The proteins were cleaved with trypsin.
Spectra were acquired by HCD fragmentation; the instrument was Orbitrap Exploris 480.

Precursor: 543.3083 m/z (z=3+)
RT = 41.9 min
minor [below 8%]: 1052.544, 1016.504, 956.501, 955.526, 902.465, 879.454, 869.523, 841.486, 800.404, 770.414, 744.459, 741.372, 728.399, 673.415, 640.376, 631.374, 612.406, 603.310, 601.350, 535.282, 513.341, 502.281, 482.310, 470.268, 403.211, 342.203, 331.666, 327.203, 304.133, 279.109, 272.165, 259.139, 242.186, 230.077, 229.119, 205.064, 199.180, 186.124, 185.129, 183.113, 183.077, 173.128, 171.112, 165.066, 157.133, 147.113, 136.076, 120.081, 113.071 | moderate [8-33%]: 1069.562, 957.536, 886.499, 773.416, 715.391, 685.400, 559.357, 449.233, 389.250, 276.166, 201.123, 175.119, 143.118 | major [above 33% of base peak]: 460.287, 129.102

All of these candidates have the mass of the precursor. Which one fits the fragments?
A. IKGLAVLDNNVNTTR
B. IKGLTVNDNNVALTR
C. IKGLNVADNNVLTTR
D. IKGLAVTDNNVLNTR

Choose B, IKGLTVNDNNVALTR. How many b and y ions match? 3 for A, 14 for B, 3 for C and 3 for D.

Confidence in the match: 98%
Identified fragments: 143.118 [internal GL-CO], 157.133 [internal AL-CO], 171.112 [internal GL], 173.128 [internal TV-CO], 175.119 [y1], 183.113 [internal TV-H2O], 185.129 [internal AL], 186.124 [y3-H2O++], 201.123 [internal TV], 230.077 [internal ND], 242.186 [b2], 259.139 [y2-NH3], 276.166 [y2], 389.250 [y3], 460.287 [y4], 513.341 [b5], 535.282 [b10++], 559.357 [y5], 612.406 [b6], 770.414 [y7-NH3], 841.486 [b8], 902.465 [y8], 955.526 [b9], 1016.504 [y9], 1052.544 [b10-NH3], 1069.562 [b10]